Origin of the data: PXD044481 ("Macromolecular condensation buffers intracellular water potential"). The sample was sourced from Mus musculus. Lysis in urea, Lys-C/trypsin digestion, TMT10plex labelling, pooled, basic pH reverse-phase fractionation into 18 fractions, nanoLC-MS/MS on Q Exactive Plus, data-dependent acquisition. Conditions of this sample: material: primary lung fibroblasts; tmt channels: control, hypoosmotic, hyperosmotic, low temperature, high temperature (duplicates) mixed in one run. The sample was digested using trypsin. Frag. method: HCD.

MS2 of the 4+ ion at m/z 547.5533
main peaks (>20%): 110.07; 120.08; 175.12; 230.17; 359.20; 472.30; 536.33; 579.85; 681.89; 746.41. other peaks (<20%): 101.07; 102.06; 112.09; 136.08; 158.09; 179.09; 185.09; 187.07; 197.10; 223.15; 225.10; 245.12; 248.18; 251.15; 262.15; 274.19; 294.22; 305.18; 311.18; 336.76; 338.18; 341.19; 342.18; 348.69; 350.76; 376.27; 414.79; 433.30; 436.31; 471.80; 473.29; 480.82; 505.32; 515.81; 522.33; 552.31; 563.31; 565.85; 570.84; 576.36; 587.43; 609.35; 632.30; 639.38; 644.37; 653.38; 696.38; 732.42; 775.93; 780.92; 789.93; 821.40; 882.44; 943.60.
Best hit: [TMT6plex]-K[TMT6plex]IQDQSFGESHIPSR
Confidence: 99%
Formula: C90[13C]8H157N25[15N]2O29 | Monoisotopic mass: 2186.1850 Da | Share of listed intensity explained: 83% | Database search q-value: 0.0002 | Protein: Phosphatase and actin regulator 4 (Phactr4, Q501J7) | Observed mass: 2186.184 Da
Assignments:
101.07: imm(Q)
102.06: imm(E)
110.07: imm(H)
112.09: imm(R-NH3)
120.08: imm(F)
158.09: y1-NH3
175.12: y1
185.09: internal PS
187.07: internal GE
197.10: internal SH-CO
223.15: internal HI-CO
225.10: internal SH
230.17: cleaved tag
245.12: y2-NH3
251.15: internal HI
262.15: y2
294.22: b1++
305.18: y5++
338.18: internal SHI
341.19: y3-H2O
342.18: y3-NH3
348.69: y6++
350.76: b2++
359.20: y3
414.79: b3++
472.30: b4++
536.33: b5++
570.84: b6-H2O++
579.85: b6++
587.43: b1
609.35: y5
644.37: b7-H2O++
653.38: b7++
681.89: b8++
696.38: y6
746.41: b9++
780.92: b10-H2O++
789.93: b10++
882.44: y8
943.60: b4